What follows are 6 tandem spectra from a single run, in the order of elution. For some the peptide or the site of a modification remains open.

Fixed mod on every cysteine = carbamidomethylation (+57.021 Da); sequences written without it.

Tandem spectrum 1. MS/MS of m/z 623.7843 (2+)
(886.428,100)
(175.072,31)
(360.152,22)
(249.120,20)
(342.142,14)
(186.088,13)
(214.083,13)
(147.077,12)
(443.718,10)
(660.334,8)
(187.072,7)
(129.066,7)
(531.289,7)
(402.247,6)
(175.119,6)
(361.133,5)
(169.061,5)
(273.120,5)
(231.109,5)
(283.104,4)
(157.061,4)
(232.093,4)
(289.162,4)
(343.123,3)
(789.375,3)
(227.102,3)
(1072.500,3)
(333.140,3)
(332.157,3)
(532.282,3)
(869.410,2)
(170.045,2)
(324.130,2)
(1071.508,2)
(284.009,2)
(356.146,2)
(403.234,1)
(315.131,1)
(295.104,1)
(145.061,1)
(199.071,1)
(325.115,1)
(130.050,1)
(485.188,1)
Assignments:
175.119: y1 +R
289.162: y2 +N
402.247: y3 +L
531.289: y4 +E
660.334: y5 +E
789.375: y6 +E
886.428: y7 +P
443.718: y7++
1071.508: y9 +GQ
175.072: b2 +SS
232.093: b3 +G
360.152: b4 +Q
157.061: b2-H2O
214.083: b3-H2O
342.142: b4-H2O
343.123: b4-NH3
147.077: a2
332.157: a4
145.061: SG internal
186.088: GQ internal
227.102: PE internal
273.120: SGQ internal
356.146: PEE internal
485.188: PEEE internal
Likeliest peptide: SSGQPEEELNR isolated at M+1 [fair, 70%]; else SSGQ(deam)PEEELNR [speculative, 20%]
Neutral mass: 1245.554 Da (M+1 peak)

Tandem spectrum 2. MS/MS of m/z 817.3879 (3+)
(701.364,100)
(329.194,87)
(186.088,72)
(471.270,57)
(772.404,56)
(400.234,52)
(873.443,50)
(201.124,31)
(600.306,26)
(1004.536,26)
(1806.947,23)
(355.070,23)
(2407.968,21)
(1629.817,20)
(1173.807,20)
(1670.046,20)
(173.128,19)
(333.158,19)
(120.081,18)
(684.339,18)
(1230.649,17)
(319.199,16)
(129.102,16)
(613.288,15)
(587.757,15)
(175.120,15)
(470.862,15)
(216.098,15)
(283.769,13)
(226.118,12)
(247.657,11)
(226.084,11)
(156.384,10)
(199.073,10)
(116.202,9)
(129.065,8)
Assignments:
175.120: y1 +R
329.194: y3 +GP
400.234: y4 +A
471.270: y5 +A
600.306: y6 +E
772.404: y8 +AT
873.443: y9 +T
186.088: b2 +AN
333.158: b3 +F
701.364: b7
684.339: b7-NH3
129.065: AG internal
226.118: AGP internal
120.081: Imm-F
Likeliest peptide: ANFPSALQDTQESSTTATEAAGPR [good, 90%]
Neutral mass: 2449.142 Da
Residues whose order the peaks leave open: A1-N2, P4-L7, Q8-T15, A17-T18, G22-P23

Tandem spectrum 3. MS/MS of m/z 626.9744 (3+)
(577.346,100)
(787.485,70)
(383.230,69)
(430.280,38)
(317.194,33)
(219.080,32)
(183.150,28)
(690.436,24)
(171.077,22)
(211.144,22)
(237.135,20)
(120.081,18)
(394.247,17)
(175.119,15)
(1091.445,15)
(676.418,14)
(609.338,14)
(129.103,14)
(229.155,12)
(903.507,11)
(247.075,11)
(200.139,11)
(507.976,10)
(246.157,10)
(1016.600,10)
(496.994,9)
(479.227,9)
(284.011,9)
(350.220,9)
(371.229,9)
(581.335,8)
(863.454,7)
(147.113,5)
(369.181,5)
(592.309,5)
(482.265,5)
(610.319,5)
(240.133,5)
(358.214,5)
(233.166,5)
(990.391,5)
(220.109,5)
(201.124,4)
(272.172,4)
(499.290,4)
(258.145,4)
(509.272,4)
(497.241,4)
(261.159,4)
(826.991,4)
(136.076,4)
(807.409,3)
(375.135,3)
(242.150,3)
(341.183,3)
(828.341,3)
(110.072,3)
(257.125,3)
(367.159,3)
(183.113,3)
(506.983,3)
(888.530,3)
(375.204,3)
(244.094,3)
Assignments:
175.119: y1 +R
246.157: y2 +A
317.194: y3 +A
430.280: y4 +L
577.346: y5 +F
690.436: y6 +L
787.485: y7 +P
394.247: y7++
888.530: y8 +T
247.075: b2 +DM
375.135: b3 +Q
990.391: b8
1091.445: b9 +T
219.080: a2
183.150: PL-CO internal
211.144: PL internal
233.166: LF-CO internal
240.133: KE-H2O internal
244.094: QD internal
258.145: KE internal
261.159: LF internal
358.214: PLF internal
120.081: Imm-F
Likeliest peptide: DMQDNKEETPLFLAAR isolated at M+1 [good, 90%]
Neutral mass: 1877.901 Da (M+1 peak)
Residues whose order the peaks leave open: D1-M2, D4-E8

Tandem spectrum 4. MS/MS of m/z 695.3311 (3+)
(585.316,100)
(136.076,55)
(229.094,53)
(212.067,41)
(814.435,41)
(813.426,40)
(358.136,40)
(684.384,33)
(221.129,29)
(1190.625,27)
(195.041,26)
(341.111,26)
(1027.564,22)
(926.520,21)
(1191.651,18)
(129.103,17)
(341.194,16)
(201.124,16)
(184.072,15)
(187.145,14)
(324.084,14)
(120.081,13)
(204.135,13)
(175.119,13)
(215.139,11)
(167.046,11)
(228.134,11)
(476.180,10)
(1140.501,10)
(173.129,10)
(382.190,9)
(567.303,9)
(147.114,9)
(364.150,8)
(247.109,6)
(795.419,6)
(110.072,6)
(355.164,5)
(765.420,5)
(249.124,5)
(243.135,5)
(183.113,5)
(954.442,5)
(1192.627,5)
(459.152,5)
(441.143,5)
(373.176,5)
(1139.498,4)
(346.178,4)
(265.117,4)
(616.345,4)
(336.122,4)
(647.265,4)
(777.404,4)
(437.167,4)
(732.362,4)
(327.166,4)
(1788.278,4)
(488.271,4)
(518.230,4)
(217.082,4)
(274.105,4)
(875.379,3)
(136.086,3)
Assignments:
147.114: y1 +K
204.135: y2 +G
341.194: y3 +H
488.271: y4 +F
585.316: y5 +P
684.384: y6 +V
813.426: y7 +E
926.520: y8 +I
1027.564: y9 +T
1190.625: y10 +Y
229.094: b2 +NN
358.136: b3 +E
129.103: y1-H2O
795.419: y7-H2O
212.067: b2-NH3
341.111: b3-NH3
173.129: TV-CO internal
183.113: TV-H2O internal
187.145: TI-CO internal
201.124: TV internal
215.139: TI internal
217.082: DT internal
243.135: IE internal
247.109: YT-H2O internal
265.117: YT internal
274.105: GDT internal
336.122: YGD internal
373.176: GDTV internal
382.190: PFH internal
437.167: YGDT internal
110.072: Imm-H
120.081: Imm-F
136.076: Imm-Y
814.435: y7 iso1
Likeliest peptide: NNEYGDTVYTIEVPFHGK isolated at M+1 [good, 90%]
Neutral mass: 2082.971 Da (M+1 peak)
Residues whose order the peaks leave open: Y4-V8

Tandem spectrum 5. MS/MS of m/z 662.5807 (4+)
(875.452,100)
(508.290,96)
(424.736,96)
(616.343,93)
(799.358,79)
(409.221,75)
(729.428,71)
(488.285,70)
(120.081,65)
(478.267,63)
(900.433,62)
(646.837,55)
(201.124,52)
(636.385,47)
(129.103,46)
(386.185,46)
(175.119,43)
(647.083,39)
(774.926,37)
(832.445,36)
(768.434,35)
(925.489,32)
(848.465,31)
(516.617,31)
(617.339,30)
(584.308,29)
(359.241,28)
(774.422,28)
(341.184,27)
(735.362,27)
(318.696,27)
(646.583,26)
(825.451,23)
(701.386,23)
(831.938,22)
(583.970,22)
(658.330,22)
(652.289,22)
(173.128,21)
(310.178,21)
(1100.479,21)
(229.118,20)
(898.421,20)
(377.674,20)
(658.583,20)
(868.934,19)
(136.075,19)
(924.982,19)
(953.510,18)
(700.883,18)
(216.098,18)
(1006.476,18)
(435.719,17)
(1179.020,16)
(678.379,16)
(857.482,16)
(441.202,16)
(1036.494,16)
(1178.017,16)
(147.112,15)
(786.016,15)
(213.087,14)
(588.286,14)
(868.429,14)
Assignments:
175.119: y1 +R
409.221: y3 +FS
508.290: y4 +V
636.385: y5 +K
318.696: y5++
848.465: y7 +PD
424.736: y7++
700.883: y12++
774.422: y13++ +F
516.617: y13+++
831.938: y14++ +D
875.452: y15++ +S
583.970: y15+++
924.982: y16++ +V
652.289: b5
799.358: b6 +F
898.421: b7 +V
1100.479: b9 +SD
900.433: b15++
1006.476: b17++ +PD
588.286: b5-CH4SO
735.362: b6-CH4SO
441.202: b7-NH3++
1036.494: b9-CH4SO
646.583: precursor-CH4SO++++
658.330: precursor-NH3++++
213.087: PD internal
341.184: PDK internal
120.081: Imm-F
584.308: y15+++ iso1
646.837: precursor-CH4SO++++ iso1
647.083: precursor-CH4SO++++ iso2
658.583: precursor-NH3++++ iso1
701.386: y12++ iso1
774.926: y13++ iso1
832.445: y14++ iso1
925.489: y16++ iso1
Likeliest peptide: FRM(ox)NSFVSDFGRPLEPDKVFSR [firm, 99%]
Neutral mass: 2646.294 Da
Residues whose order the peaks leave open: F1-S5, G11-E15, P16-D17, F20-S21

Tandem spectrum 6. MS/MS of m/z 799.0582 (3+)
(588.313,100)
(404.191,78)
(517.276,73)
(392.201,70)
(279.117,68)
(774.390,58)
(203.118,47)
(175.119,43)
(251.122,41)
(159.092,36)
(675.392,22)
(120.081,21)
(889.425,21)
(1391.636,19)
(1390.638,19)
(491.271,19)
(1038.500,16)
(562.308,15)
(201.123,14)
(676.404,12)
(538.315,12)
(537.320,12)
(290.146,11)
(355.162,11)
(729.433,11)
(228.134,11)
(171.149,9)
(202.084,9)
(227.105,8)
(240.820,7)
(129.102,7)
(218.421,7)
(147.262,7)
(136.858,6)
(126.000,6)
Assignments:
175.119: y1 +R
290.146: y2 +D
404.191: y3 +N
517.276: y4 +I
588.313: y5 +A
774.390: y6 +W
889.425: y7 +D
1390.638: y11
279.117: b2 +FM
392.201: b3 +L
491.271: b4 +V
675.392: b6 +LA
251.122: a2
202.084: SN internal
227.105: PE internal
228.134: IN internal
355.162: QPE internal
120.081: Imm-F
159.092: Imm-W
1391.636: y11 iso1
Likeliest peptide: FMLVLASNQPEQFDWAINDR isolated at M+1 [good, 90%]
Neutral mass: 2394.153 Da (M+1 peak)
Residues whose order the peaks leave open: F1-M2, L5-A6, S7-Q9, P10-F13

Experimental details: Organism(s): Homo sapiens. Digestion of the proteins employed trypsin. Fragmentation type: HCD.